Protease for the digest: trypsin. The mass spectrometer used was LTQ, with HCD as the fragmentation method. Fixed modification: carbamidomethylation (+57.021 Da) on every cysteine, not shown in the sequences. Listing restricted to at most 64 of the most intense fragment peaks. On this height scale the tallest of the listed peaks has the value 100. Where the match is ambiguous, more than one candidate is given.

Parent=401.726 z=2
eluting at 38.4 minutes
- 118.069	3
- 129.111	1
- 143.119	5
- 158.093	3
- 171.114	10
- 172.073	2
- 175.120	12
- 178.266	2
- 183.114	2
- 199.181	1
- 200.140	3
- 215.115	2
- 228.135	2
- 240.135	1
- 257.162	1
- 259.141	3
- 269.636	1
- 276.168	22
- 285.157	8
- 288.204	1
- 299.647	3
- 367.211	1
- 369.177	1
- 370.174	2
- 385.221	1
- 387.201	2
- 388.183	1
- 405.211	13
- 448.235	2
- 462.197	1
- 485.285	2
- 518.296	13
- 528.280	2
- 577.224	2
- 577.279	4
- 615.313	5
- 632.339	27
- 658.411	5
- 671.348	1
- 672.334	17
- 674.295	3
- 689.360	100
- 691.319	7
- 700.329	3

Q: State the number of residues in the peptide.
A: Length: 7 residues.

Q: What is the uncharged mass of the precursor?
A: It comes to 801.437 Da, via (m/z − 1.00728) × 2.

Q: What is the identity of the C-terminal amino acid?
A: Arginine [R].

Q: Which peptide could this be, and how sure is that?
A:
#1 IGNLETR (prob. 0.99)

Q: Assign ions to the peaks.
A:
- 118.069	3 unassigned
- 129.111	1 unassigned
- 143.119	5 a2
- 158.093	3 y1-NH3
- 171.114	10 b2
- 172.073	2 internal GN
- 175.120	12 y1
- 178.266	2 unassigned
- 183.114	2 unassigned
- 199.181	1 unassigned
- 200.140	3 internal NL-CO
- 215.115	2 unassigned
- 228.135	2 internal NL
- 240.135	1 unassigned
- 257.162	1 a3
- 259.141	3 y2-NH3
- 269.636	1 unassigned
- 276.168	22 y2
- 285.157	8 b3
- 288.204	1 unassigned
- 299.647	3 unassigned
- 367.211	1 unassigned
- 369.177	1 unassigned
- 370.174	2 unassigned
- 385.221	1 unassigned
- 387.201	2 y3-H2O
- 388.183	1 y3-NH3
- 405.211	13 y3
- 448.235	2 unassigned
- 462.197	1 unassigned
- 485.285	2 unassigned
- 518.296	13 y4
- 528.280	2 unassigned
- 577.224	2 unassigned
- 577.279	4 unassigned
- 615.313	5 y5-NH3
- 632.339	27 y5
- 658.411	5 unassigned
- 671.348	1 y6-H2O
- 672.334	17 y6-NH3
- 674.295	3 unassigned
- 689.360	100 y6
- 691.319	7 unassigned
- 700.329	3 unassigned